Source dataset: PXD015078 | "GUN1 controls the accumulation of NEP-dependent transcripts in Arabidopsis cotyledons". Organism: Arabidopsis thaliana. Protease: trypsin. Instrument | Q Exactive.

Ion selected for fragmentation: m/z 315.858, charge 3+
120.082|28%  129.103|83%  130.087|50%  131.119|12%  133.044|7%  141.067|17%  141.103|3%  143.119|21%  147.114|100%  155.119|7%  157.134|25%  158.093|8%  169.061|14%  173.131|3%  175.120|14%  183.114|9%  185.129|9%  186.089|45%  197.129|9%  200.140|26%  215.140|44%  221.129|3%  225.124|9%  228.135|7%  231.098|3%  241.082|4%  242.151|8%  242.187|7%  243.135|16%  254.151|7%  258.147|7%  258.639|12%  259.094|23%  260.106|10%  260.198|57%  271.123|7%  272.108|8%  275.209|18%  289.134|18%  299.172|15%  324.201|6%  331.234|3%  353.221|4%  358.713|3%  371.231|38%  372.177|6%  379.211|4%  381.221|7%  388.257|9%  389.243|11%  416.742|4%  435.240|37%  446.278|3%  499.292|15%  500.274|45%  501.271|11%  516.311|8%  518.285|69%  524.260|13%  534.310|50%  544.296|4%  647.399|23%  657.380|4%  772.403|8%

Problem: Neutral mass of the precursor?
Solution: Mass (neutral) 944.552 Da, computed as (m/z − 1.00728) × 3.

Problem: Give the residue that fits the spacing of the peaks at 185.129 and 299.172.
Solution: The spacing comes out at 114.043. That corresponds to asparagine (N), residue mass 114.043.

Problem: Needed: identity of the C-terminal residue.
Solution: Lysine, i.e. K.

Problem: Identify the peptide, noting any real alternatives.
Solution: LANIVC[Carbamidomethyl]KK
Confidence in the match: 0.99
Alternative assignments: none close

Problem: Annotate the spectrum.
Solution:
y1-H2O 129.103
y1-NH3 130.087
C(cam) immonium 133.044
y1 147.114
a2 157.134
b2 185.129
y2 275.209
b3 299.172
y5^2+ 324.201
y6^2+ 381.221
y7^2+ 416.742
y3 435.240
y4 534.310
y5 647.399

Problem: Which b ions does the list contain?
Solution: b2 and b3.